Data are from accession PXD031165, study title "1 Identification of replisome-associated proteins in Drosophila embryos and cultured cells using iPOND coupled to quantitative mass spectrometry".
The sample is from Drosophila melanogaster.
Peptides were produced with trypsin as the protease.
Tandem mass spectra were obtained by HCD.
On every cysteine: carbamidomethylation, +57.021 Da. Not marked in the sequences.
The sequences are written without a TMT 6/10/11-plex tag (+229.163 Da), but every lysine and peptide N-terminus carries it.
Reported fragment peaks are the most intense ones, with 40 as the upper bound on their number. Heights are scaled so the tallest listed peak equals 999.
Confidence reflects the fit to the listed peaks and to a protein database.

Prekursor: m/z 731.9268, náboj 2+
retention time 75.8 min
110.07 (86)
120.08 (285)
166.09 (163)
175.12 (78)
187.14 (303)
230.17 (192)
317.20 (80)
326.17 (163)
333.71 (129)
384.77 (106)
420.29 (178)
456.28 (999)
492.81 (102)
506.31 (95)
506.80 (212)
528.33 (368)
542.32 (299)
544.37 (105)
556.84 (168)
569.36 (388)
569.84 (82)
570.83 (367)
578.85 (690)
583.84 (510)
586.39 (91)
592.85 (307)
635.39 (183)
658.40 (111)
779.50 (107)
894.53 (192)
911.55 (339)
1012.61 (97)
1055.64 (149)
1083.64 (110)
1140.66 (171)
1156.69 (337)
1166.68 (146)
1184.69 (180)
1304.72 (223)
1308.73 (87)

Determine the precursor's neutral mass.
Mass (neutral) 1461.839 Da, computed as (m/z − 1.00728) × 2.

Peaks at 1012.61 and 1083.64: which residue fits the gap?
Measured gap 71.03 versus residue mass 71.04: a match to alanine (A).

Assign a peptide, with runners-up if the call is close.
SIRPLDTATIF, probability 0.99

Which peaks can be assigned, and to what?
{"120.08": "immonium F", "166.09": "y1", "230.17": "intact tag", "317.20": "b1", "326.17": "int(PLD)", "456.28": "b6++", "506.80": "b7++", "542.32": "b8++", "569.36": "b3-NH3", "583.84": "b9-H2O++", "586.39": "b3", "592.85": "b9++", "779.50": "b5-NH3", "894.53": "b6-NH3", "911.55": "b6", "1012.61": "b7", "1055.64": "a8", "1083.64": "b8", "1156.69": "a9", "1166.68": "b9-H2O", "1184.69": "b9"}